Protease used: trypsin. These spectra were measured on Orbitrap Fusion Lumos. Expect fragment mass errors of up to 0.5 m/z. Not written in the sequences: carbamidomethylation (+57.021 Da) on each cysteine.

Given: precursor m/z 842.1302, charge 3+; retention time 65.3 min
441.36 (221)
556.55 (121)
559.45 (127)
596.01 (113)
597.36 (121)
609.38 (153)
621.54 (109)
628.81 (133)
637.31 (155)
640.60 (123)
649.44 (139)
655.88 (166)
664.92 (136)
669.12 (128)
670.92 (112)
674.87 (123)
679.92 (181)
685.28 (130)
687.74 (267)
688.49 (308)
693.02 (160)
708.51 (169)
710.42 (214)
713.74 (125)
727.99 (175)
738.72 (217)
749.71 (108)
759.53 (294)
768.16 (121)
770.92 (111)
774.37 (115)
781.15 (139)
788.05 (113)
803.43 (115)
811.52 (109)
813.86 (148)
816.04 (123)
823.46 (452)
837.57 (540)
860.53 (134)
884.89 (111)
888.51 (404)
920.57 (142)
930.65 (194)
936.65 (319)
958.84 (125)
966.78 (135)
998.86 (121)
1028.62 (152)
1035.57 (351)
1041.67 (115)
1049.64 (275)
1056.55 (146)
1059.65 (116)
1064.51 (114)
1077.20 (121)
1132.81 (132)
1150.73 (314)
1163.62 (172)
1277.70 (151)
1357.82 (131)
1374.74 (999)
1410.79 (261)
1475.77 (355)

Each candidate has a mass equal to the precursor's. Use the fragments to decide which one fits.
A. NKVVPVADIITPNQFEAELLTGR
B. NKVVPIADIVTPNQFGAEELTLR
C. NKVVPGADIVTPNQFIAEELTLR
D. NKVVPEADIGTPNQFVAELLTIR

NKVVPVADIITPNQFEAELLTGR, choice A. Matched b and y ions: 18 for A, 13 for B, 4 for C and 3 for D.

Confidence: secure, 99%
Ions assigned:
y5 559.45
y6 688.49
y7 759.53
y8 888.51
y9 1035.57
y10 1163.62
y11 1277.70
y12 1374.74
y13 1475.77
y13(2+) 738.72
b4 441.36
b7 708.51
b8 823.46
b9 936.65
b10 1049.64
b11 1150.73